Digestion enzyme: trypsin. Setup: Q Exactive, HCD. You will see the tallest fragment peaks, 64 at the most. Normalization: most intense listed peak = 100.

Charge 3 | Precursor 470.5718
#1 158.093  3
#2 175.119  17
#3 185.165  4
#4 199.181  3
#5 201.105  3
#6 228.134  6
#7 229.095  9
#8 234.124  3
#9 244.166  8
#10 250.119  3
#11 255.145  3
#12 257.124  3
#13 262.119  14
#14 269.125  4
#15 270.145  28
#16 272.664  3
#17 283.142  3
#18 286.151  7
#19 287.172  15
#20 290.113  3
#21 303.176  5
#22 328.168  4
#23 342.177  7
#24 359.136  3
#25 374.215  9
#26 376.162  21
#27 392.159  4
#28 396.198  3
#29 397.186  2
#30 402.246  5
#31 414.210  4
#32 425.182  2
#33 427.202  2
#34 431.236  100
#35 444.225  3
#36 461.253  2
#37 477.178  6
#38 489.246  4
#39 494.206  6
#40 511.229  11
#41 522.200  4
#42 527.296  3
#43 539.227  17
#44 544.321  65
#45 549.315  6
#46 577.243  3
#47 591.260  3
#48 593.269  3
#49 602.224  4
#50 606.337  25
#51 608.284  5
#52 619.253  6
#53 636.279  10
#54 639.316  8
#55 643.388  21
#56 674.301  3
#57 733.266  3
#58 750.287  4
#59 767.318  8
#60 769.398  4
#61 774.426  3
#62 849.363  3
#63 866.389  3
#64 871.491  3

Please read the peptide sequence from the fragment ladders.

The neutral mass is 1408.694 Da for the 3+ precursor at m/z 470.5718.

The y ladder begins at 19.018 (water plus a proton) and is read from the C-terminus:
y1 175.119: +156.101 = R
y2 303.176: +128.057 = Q
y3 374.215: +71.039 = A
y4 431.236: +57.021 = G
y5 544.321: +113.085 = L/I
y6 643.388: +99.067 = V
y7 774.426: +131.038 = M
Taking the last y ion from MH+ leaves 635.27 = a gap, not read here

In the b series, reading runs from the N-terminus and begins at a proton (1.007):
b2 262.119: +261.112 = possibly F + N (order not shown)
b3 376.162: +114.043 = N
b4 539.227: +163.065 = Y
b5 636.279: +97.052 = P
b6 767.318: +131.039 = M
b7 866.389: +99.071 = V

What the steps support is {261.112}NYPMVLGAQR; they leave the rest open. L = Leu or Ile.

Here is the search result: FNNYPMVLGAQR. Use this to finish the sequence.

FN weighs 261.111, for the gap of 261.112.
Calculated mass 1408.692 Da; observed 1408.694 Da.

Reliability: firm, 99%
Interpreted peaks: 431.236 is y4, 544.321 is y5, 376.162 is b3, 643.388 is y6, 175.119 is y1, 539.227 is b4, 262.119 is b2, 511.229 is a4, 636.279 is b5, 229.095 is NN internal, 374.215 is y3, 767.318 is b6, 286.151 is y2-17, 619.253 is b5-17, 608.284 is a5, 303.176 is y2, 522.200 is b4-17, 750.287 is b6-17, 328.168 is PMV internal, 414.210 is y4-17, 392.159 is NNY internal, 849.363 is b7-17, 774.426 is y7, 359.136 is b3-17, 234.124 is a2, 527.296 is y5-17, 158.093 is y1-17, 272.664 is y5^2+, 866.389 is b7, 257.124 is GAQ internal